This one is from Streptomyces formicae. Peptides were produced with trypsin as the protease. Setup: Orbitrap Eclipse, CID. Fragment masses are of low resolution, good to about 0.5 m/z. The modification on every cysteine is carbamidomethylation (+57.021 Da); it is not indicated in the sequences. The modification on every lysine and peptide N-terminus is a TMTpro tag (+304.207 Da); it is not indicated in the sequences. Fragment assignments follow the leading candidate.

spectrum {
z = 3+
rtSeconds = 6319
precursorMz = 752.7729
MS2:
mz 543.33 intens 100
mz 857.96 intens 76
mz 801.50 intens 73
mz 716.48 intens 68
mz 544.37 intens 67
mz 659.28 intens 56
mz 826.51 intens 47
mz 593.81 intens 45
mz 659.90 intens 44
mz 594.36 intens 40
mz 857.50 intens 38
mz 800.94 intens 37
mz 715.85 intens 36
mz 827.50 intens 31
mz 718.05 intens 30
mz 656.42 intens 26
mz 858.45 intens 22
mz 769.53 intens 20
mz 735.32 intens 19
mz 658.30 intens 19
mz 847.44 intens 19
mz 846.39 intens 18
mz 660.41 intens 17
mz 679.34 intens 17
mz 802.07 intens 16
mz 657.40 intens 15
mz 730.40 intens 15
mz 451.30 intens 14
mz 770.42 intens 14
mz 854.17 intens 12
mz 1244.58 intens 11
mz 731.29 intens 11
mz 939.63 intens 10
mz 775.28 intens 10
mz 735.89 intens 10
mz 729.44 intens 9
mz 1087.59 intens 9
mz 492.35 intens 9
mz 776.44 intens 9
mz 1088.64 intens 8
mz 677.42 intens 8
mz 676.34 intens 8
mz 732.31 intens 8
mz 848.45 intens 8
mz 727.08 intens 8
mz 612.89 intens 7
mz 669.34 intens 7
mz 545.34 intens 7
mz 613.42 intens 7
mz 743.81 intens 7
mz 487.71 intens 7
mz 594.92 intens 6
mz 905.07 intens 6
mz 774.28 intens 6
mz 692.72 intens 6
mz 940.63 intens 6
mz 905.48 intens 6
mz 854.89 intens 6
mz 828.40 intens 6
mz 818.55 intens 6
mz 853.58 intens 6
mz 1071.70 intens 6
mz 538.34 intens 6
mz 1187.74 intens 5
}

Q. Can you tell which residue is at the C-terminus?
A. Arginine, written R.

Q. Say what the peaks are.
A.
| m/z | ion |
|---|---|
| 543.33 | y5 |
| 656.42 | y6 +L |
| 769.53 | y7 +I |
| 826.51 | y8 +G |
| 939.63 | y9 +I |
| 846.39 | b5 |
| 1087.59 | b8 +AGI |
| 593.81 | b9++ +V |
| 659.28 | b10++ +M |
| 715.85 | b11++ +I |
| 800.94 | b13++ +GI |
| 857.96 | b14++ +L |
| 827.50 | y8 isotope |
| 940.63 | y9 isotope |

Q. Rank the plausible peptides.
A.
1. ANELNAGIVMIGILPTLGR [99%]

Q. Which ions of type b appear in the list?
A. b5, b8, b9, b10, b11, b13 and b14.

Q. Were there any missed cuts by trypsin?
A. Count: 0.